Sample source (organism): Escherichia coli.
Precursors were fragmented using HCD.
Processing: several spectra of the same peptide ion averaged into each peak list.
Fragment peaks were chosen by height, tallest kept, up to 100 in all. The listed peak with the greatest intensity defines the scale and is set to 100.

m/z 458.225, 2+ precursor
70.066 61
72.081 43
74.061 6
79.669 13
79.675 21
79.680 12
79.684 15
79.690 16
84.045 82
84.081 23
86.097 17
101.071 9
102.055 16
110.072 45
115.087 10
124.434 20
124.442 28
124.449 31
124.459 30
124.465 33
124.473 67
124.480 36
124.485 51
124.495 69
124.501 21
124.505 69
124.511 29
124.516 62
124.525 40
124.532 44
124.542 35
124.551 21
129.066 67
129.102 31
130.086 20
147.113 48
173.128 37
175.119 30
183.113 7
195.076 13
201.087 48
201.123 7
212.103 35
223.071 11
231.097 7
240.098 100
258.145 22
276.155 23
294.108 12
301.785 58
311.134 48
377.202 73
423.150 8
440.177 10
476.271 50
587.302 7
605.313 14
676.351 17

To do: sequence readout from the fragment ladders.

In neutral form, the 2+ precursor at m/z 458.225 has a mass of 914.435 Da.

y fragments, read from the C-terminus, starting with one water and one proton (19.018):
y1 147.113: +128.095 = K
y2 276.155: +129.042 = E
y3 377.202: +101.047 = T
y4 476.271: +99.069 = V
y5 605.313: +129.042 = E
y6 676.351: +71.038 = A
Gap between the last y ion and the whole peptide (MH+): 239.09 = a gap that this step does not resolve

b ladder, read from the N-terminal end, beginning with a proton (1.007):
b? 240.098: +239.091 = a gap that this step does not resolve
b? 311.134: +71.036 = A
b? 440.177: +129.043 = E

Combined: [239.091 Da]AEVTEK. These steps give only the mass of each gap.

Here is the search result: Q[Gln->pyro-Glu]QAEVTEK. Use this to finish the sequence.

The gap of 239.091 is Q[Gln->pyro-Glu]Q, calculated 239.091.
Total: 914.435 Da calculated, 914.435 Da from the precursor.

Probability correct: 99%
Matched peaks: y1 (147.113), y2 (276.155), y3 (377.202), y4 (476.271), y5 (605.313), y6 (676.351), b2 (240.098), b3 (311.134), b4 (440.177), y1-18 (129.102), y1-17 (130.086), y2-18 (258.145), y5-18 (587.302), b2-17 (223.071), b3-17 (294.108), b4-17 (423.150), a1 (84.045), a2 (212.103), immonium V (72.081), immonium T (74.061), immonium K-17 (84.081), immonium Q (101.071), immonium E (102.055)